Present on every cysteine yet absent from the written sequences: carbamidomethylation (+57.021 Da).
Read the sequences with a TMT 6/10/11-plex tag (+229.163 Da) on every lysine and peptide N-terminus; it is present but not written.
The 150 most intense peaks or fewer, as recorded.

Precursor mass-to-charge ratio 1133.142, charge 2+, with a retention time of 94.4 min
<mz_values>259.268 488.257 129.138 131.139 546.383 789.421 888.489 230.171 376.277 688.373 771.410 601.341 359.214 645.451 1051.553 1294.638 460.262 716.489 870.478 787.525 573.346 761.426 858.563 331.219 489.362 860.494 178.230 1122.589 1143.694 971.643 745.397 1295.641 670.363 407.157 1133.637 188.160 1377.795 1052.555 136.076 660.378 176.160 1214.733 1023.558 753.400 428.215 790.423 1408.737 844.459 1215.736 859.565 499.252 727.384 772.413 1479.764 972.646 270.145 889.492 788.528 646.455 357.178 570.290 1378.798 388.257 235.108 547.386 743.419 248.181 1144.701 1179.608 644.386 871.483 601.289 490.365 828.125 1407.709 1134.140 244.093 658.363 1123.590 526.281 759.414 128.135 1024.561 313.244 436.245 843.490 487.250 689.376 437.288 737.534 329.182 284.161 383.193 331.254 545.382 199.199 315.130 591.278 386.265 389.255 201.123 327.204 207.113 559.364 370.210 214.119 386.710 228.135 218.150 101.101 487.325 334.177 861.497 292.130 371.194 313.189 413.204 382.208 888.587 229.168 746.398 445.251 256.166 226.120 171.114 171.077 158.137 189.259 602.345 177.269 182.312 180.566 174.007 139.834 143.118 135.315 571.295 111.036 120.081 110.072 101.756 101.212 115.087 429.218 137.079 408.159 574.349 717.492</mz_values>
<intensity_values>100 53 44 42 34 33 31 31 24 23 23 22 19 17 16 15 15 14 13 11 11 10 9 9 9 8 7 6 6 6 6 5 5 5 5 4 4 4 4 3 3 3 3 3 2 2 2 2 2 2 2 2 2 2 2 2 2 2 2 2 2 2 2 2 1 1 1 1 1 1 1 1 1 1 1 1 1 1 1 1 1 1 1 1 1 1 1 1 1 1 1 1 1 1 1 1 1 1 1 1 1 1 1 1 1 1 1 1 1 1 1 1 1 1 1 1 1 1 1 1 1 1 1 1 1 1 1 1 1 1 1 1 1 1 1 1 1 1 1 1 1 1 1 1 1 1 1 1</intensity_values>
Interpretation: EEISTVYAGDIAAAVGLK [99%]
Elemental formula: C96[13C]8H171N21[15N]2O32 | Monoisotopic mass: 2264.2670 Da | Share of listed intensity explained: 77% | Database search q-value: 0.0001 | Protein: Elongation factor G (fusA, P80868) | Location: 363-380 | Organism: Bacillus subtilis | Precursor neutral mass: 2264.269 Da | Residues whose order the peaks leave open: none
Peak identities: 488.257 [b2], 129.138 [reporter ion], 131.139 [reporter ion], 546.383 [y3], 789.421 [b5], 888.489 [b6], 230.171 [cleaved tag], 376.277 [y1], 688.373 [b4], 771.410 [b5-H2O], 601.341 [b3], 359.214 [b1], 645.451 [y4], 1051.553 [b7], 1294.638 [b10], 460.262 [a2], 716.489 [y5], 870.478 [b6-H2O], 787.525 [y6], 573.346 [a3], 761.426 [a5], 858.563 [y7], 331.219 [a1], 489.362 [y2], 860.494 [a6], 1122.589 [b8], 1143.694 [y10], 971.643 [y8], 1295.641 [b10 13C], 670.363 [b4-H2O], 407.157 [YAGD internal], 1377.795 [y12], 1052.555 [b7 13C], 136.076 [imm(Y)], 660.378 [a4], 1214.733 [y11], 1023.558 [a7], 790.423 [b5 13C], 1215.736 [y11 13C], 859.565 [y7 13C], 772.413 [b5-H2O 13C], 972.646 [y8 13C], 889.492 [b6 13C], 788.528 [y6 13C], 646.455 [y4 13C], 357.178 [AGDI internal], 1378.798 [y12 13C], 235.108 [YA internal], 547.386 [y3 13C], 1144.701 [y10 13C], 1179.608 [b9], 871.483 [b6-H2O 13C], 490.365 [y2 13C], 244.093 [AGD internal], 1123.590 [b8 13C], 128.135 [reporter ion], 1024.561 [a7 13C], 689.376 [b4 13C], 201.123 [IS internal], 327.204 [IAAA internal], 207.113 [YA-CO internal], 214.119 [AAA internal], 228.135 [AVG internal], 334.177 [VYA internal], 861.497 [a6 13C], 292.130 [YAG internal], 371.194 [DIAA internal], 313.189 [AAAV internal], 256.166 [IAA internal], 171.114 [AV internal], 602.345 [b3 13C], 143.118 [AV-CO internal], 137.079 [imm(Y) 13C], 408.159 [YAGD internal 13C], 574.349 [a3 13C], 717.492 [y5 13C]

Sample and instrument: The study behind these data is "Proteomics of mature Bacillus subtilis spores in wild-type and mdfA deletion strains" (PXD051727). Sample species: Bacillus subtilis PY79. Sample conditions: strain: PY79; material: mature spores; extract: high pH reversed-phase peptide fraction; fraction: 4. Digestion: trypsin. Instrument = Orbitrap Fusion.